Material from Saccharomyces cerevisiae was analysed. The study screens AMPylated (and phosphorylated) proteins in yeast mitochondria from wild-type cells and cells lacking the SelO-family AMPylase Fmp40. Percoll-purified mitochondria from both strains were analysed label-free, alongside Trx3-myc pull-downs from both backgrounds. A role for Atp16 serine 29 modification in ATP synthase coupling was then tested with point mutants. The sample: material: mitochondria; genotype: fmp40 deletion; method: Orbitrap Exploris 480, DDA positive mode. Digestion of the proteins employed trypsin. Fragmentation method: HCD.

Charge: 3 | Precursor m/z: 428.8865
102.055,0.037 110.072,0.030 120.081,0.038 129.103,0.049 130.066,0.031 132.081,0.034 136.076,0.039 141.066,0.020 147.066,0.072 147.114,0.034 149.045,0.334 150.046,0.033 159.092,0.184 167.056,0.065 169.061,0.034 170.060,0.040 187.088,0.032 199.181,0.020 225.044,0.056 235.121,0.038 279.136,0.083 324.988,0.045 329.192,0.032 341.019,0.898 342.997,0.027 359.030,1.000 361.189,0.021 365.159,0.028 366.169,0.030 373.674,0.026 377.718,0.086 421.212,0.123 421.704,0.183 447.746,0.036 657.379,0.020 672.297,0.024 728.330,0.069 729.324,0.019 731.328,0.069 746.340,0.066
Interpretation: EGWGTPHIKPY
Probability correct: 55%
Peak identities: W immonium (159.092), y6^2+ (377.718), y2 (279.136), Y immonium (136.076), a1 (102.055), y8-H2O^2+ (447.746), b2-H2O (169.061), y5^2+ (329.192), H immonium (110.072), y5 (657.379)